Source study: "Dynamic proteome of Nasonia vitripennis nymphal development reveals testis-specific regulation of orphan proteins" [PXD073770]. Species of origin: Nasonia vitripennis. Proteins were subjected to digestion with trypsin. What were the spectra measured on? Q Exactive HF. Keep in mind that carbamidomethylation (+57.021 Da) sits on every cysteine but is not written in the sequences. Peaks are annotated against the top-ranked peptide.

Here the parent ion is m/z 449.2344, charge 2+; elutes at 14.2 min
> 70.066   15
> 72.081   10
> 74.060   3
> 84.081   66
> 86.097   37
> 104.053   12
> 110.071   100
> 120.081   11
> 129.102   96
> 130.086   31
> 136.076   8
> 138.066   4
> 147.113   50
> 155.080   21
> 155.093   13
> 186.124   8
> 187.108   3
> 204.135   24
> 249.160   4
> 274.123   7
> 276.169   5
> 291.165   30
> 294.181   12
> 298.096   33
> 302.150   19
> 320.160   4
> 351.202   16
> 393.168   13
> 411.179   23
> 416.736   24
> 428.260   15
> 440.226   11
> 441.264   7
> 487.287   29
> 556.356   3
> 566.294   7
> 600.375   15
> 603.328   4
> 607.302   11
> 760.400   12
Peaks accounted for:
- 147.11: y1
- 204.14: y2
- 291.17: y3
- 487.29: y5
- 600.38: y6
- 760.40: y7
- 298.10: b2
- 411.18: b3
- 607.30: b5
- 129.10: y1-H2O
- 130.09: y1-NH3
- 186.12: y2-H2O
- 187.11: y2-NH3
- 393.17: b3-H2O
- 440.23: prec-H2O 2+
- 274.12: internal CL
- 70.07: Imm-P
- 72.08: Imm-V
- 84.08: Imm-K-NH3
- 86.10: Imm-L/I
- 110.07: Imm-H
Call: HCLPVSGK (confidence 99%)
Modified residues: only the fixed ones
Calculated monoisotopic mass: 896.4538 Da
Mass error: +0.5 ppm
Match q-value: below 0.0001
Precursor neutral mass: 896.454 Da
Order not shown by the fragments: P4-V5